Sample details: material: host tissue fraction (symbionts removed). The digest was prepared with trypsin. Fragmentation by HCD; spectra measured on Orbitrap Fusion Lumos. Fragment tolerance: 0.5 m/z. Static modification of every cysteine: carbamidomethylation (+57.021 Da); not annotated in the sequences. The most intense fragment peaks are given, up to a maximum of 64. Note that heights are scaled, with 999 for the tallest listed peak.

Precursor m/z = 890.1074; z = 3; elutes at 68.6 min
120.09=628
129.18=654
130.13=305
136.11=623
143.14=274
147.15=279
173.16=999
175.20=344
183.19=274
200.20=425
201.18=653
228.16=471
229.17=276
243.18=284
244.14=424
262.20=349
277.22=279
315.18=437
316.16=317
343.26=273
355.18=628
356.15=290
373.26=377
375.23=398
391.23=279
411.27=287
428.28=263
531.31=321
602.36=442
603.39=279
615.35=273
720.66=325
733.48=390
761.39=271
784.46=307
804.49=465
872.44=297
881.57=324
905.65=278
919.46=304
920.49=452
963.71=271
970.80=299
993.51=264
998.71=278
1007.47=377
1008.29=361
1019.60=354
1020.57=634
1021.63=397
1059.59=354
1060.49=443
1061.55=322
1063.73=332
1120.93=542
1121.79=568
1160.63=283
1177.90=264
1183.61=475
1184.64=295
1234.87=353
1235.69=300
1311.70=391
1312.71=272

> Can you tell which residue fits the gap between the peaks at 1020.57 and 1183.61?
Between the peaks lies a gap of 163.04, matching tyrosine (Y), for which the residue mass is 163.06.

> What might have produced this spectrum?
SLNLDLSDEELKQYTDAMALTAAR, 99%

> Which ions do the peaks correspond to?
136.11 immonium Y, 173.16 a2, 175.20 y1, 183.19 b2-18, 201.18 b2, 228.16 y2-18, 315.18 b3, 411.27 b4-17, 428.28 b4, 531.31 y5, 602.36 y6, 615.35 b11^2+, 720.66 y13^2+, 733.48 y7, 804.49 y8, 919.46 y9, 963.71 y17^2+, 1007.47 y18^2+, 1020.57 y10, 1021.63 y10 isotope, 1063.73 y19^2+, 1120.93 y20^2+, 1177.90 y21^2+, 1183.61 y11, 1184.64 y11 isotope, 1234.87 y22^2+, 1311.70 y12, 1312.71 y12 isotope

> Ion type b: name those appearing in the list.
b2, b3, b4 and b11.

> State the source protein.
Amidase domain-containing protein (A0A913YBZ7), residues 35 to 58.

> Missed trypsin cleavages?
1 missed: after K12.

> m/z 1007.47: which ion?
The ion observed at m/z 1007.47 is y18^2+. It represents the last 18 residues (SDEELKQYTDAMALTAAR), charge 2+.